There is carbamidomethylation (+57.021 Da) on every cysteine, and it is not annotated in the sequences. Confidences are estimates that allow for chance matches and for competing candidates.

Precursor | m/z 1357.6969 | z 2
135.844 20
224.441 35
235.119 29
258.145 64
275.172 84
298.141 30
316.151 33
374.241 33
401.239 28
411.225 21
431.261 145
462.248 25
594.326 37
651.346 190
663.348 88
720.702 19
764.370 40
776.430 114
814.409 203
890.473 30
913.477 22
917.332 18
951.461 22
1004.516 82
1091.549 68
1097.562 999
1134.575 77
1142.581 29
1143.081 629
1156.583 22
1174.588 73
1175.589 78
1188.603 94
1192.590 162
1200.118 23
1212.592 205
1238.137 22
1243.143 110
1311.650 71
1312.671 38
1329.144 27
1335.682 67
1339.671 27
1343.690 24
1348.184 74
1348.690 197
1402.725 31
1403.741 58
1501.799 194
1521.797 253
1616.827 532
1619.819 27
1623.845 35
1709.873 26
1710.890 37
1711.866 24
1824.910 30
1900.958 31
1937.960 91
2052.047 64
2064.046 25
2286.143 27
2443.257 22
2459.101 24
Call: IDSIPHLNNSTPLVDPSVYGYGVQK as its M+1 isotope (strong, 90%)
Molecular formula: C122H189N31O39
Monoisotopic mass: 2712.3759 Da
Share of listed intensity explained: 85%
Backbone bonds with an ion: 19 of 24
Protein match: Far upstream element-binding protein 3 (FUBP3, Q96I24)
Residues: 33-57
Species: Homo sapiens
Measured neutral mass: 2713.379 Da (M+1 peak)
Order not fixed by the main ion series: I1-D2, P5-H6, P12-L13, P16-S17, Q24-K25
Peak annotations: 235.119 is int(PH) | 258.145 is y2-17 | 275.172 is y2 | 298.141 is b3-18 | 316.151 is b3 | 374.241 is y3 | 411.225 is b4-18 | 431.261 is y4 | 462.248 is int(PHLN) | 594.326 is y5 | 651.346 is y6 | 663.348 is b6 | 776.430 is b7 | 814.409 is y7 | 890.473 is b8 | 913.477 is y8 | 1004.516 is b9 | 1091.549 is b10 | 1097.562 is y10 | 1134.575 is y21-17(2+) | 1143.081 is y21(2+) | 1174.588 is b11-18 | 1175.589 is b11-18 M+1 | 1192.590 is b11 | 1212.592 is y11 | 1243.143 is y23(2+) | 1311.650 is y12 | 1348.184 is parent-18(2+) | 1348.690 is parent-17(2+) | 1402.725 is b13 | 1501.799 is b14 | 1521.797 is y14 | 1616.827 is b15 | 1709.873 is y16 | 1710.890 is y16 M+1 | 1937.960 is y18

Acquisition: The biological source of the sample is Homo sapiens. Sample details: material: cells; strain: 143B.TK- and its rho0 derivative (mixed); method: SILAC labelling, Q Exactive; silac mix: rho0 cells versus parental 143B.TK- cells. Proteins were subjected to digestion with trypsin. Fragmentation type: HCD.